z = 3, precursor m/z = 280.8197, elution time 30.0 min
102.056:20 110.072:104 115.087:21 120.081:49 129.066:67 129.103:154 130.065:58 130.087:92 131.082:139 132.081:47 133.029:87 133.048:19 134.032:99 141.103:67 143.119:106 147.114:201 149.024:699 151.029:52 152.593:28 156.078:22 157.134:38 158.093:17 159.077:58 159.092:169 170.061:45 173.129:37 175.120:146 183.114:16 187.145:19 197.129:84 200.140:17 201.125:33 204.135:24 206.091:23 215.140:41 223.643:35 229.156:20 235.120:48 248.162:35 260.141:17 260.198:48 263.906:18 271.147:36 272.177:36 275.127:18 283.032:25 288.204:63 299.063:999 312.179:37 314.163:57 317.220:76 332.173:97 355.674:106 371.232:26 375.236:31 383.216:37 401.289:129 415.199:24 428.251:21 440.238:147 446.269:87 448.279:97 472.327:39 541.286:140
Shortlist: {"LWTGAHR": "confident, 99%"}
Calculated monoisotopic mass: 839.4402 Da
Precursor mass error: -3.5 ppm
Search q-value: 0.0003
Species: Homo sapiens
Observed mass: 839.437 Da
Residues whose order the peaks leave open: L1-W2
What each peak is: {"110.072": "imm(H)", "158.093": "y1-NH3", "159.092": "imm(W)", "175.120": "y1", "271.147": "y5++", "272.177": "a2", "312.179": "y2", "355.674": "y6-NH3++", "383.216": "y3", "440.238": "y4", "541.286": "y5"}

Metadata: Sample species: Homo sapiens. Sample details: strain: HSkMC; material: skeletal muscle cells; genotype: overexpression of Flag-tagged cFeimin; treatment: adenoviral infection; bait Flag-cFeimin; time: 48 h differentiation; extract: anti-Flag (DYKDDDK) agarose pull-down; fraction: gel region 50-75 kDa. Digestion was done with trypsin. Instrument = Orbitrap Fusion; fragmentation = HCD.